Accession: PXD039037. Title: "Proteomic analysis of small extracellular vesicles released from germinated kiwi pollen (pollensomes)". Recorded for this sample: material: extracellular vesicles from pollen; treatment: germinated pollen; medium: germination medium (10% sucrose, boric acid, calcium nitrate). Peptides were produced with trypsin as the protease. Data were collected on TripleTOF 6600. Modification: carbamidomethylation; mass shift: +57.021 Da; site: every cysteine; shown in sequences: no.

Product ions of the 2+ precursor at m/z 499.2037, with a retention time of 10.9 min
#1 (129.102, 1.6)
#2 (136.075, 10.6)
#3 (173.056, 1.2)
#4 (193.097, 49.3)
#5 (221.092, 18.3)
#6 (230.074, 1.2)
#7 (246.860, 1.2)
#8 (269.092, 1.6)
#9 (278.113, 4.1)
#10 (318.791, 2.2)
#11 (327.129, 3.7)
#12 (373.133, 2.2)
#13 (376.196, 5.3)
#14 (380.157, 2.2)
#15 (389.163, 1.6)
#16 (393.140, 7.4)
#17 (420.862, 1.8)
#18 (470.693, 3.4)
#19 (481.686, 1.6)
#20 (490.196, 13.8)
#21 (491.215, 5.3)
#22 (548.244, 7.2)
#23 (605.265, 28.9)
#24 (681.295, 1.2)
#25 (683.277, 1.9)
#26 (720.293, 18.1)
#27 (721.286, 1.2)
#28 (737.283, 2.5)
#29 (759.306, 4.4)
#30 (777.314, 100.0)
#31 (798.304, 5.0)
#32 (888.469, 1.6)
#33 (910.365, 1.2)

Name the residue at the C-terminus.
R, that is, arginine.

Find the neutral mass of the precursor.
996.393 Da, calculated as (m/z − 1.00728) × 2.

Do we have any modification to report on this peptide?
Modifications to report: none.

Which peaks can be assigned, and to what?
y4 376.196
y5 +D 491.215
y6 +G 548.244
y7 +G 605.265
y8 +D 720.293
y9 +G 777.314
y9^2 389.163
y10^2 +Y 470.693
b2 +GY 221.092
b3 +G 278.113
b4 +D 393.140
y9-H2O 759.306
y9-H2O^2 380.157
a2 193.097
precursor-H2O^2 490.196
int GD 173.056
imm Y 136.075

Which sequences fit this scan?
GYGDGGDGGSR (99%)

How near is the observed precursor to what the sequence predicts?
Calculation gives m/z 499.2021, hence an error of +3.2 ppm.